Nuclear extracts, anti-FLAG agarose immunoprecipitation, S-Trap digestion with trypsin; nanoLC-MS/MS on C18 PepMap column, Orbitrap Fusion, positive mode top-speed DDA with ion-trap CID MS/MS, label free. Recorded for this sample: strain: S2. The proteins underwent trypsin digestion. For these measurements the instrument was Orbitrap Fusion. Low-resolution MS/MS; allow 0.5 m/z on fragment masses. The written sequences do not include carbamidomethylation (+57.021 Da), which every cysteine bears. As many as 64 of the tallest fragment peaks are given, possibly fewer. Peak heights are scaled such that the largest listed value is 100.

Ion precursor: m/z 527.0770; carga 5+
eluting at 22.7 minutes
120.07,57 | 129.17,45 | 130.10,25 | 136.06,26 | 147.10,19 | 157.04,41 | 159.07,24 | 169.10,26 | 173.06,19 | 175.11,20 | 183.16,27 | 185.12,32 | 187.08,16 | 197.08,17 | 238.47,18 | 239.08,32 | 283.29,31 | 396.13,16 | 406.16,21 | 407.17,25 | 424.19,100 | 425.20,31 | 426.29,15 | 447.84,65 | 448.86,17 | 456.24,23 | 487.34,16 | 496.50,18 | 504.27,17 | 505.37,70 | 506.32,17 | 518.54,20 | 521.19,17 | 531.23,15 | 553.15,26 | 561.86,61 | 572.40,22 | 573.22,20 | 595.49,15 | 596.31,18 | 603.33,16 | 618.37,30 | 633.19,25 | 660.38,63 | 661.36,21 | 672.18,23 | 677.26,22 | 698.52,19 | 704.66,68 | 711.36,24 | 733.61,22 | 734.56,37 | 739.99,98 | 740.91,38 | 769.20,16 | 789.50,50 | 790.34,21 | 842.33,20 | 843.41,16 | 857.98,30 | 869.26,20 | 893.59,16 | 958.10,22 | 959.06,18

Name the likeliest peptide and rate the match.
#1 HTANPPVEAHVGWLLDTVEHRPR [secure, 99%]

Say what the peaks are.
mz,ion
175.11,y1
283.29,y4 2+
447.84,y7 2+
505.37,y8 2+
561.86,y9 2+
711.36,y11 2+
739.99,y12 2+
789.50,y13 2+
857.98,y14 2+
893.59,y15 2+
958.10,y16 2+
672.18,y17 3+
704.66,y18 3+
239.08,b2
120.07,b2 2+
424.19,b4
521.19,b5
618.37,b6
157.04,y1-H2O
677.26,y5-NH3
406.16,b4-H2O
407.17,b4-NH3
504.27,b5-NH3 or b14 3+
159.07,Imm-W
425.20,b4 isotope

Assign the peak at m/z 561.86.
m/z 561.86 is assigned as y9 2+, that is, the last 9 residues (LDTVEHRPR), charge 2+.

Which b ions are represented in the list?
b2, b4, b5 and b6.